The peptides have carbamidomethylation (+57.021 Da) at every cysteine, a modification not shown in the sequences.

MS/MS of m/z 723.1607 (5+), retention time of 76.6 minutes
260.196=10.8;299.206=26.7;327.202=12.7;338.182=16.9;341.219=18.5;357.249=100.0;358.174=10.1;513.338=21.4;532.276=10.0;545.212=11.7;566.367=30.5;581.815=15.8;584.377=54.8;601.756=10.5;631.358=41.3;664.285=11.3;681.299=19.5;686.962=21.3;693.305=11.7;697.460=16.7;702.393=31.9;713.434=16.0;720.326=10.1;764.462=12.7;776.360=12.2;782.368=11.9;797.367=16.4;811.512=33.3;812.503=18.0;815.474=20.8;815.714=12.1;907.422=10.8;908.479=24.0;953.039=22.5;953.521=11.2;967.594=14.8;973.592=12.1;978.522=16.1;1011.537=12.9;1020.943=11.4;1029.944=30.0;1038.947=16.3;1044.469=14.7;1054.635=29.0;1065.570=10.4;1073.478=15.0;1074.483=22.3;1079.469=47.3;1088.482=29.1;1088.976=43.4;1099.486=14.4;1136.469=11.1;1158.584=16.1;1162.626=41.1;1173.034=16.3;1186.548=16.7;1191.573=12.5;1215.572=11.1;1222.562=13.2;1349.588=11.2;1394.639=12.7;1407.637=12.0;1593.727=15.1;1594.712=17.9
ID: SIHSESCHGWILGEHGDSSVPVWSGVNIAGVPLK (probable, 90%)
Modified residues: only the fixed ones
Bond coverage: 14 of 33
Protein match: Lactate dehydrogenase A like 6B (LDHAL6B, A0AC11ERU4)
Taxon: Ovis aries
Measured neutral mass: 3610.767 Da
Marked peaks:
  357.249 y3
  584.377 y6
  1079.469 b20-18(2+)
  1088.976 b20(2+) iso1
  811.512 y8
  1029.944 b19-18(2+)
  1088.482 b20(2+)
  1054.635 y11
  513.338 y5
  341.219 internal-IAGV
  338.182 b3
  1186.548 b22(2+)
  697.460 y7
  797.367 b14(2+)
  1038.947 b19(2+)
  1593.727 b14
  967.594 y10
  327.202 internal-VNI
  1407.637 b12
  260.196 y2
  1065.570 y21-18(2+)
  358.174 internal-SGVN

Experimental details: The sample was obtained from Ovis aries. Sample details: strain: hair sheep. Digestion enzyme: trypsin. The measurements were made on Q Exactive Plus.